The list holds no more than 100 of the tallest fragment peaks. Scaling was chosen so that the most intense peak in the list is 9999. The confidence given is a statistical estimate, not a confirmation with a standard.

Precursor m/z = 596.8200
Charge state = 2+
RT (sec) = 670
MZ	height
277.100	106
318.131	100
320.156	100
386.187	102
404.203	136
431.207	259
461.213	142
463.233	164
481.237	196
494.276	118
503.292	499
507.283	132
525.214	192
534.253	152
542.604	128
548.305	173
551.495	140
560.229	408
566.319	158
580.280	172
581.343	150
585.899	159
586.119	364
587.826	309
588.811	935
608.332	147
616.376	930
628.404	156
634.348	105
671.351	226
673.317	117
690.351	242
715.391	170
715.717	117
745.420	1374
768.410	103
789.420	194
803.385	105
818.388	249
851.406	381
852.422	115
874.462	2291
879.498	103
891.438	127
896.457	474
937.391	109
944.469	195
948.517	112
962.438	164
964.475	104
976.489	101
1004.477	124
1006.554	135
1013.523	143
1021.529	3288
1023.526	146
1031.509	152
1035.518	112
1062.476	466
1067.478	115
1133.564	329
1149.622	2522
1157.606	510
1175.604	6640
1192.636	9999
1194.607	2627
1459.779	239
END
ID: K(+43.01)FEELVQTR, 85%
PTMs: carbamylation on K1
Monoisotopic mass: 1191.6248 Da
Protein's organism: Escherichia coli
Neutral mass: 1191.625 Da
Residues whose order the peaks leave open: Q7-R9
Fragment assignments: {"y4": 503.292, "b4-NH3": 560.229, "y5": 616.376, "b5-NH3": 673.317, "b5": 690.351, "y6": 745.420, "b6": 789.420, "y7": 874.462, "y8": 1021.529, "prec": 1192.636}

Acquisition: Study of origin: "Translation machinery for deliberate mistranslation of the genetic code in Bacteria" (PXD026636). Sample source (organism): Escherichia coli. Recorded for this sample: material: affinity-purified GFP-mCherry reporter protein; extract: trypsin and chymotrypsin digest. Proteins were proteolysed with trypsin. These spectra were measured on timsTOF Pro.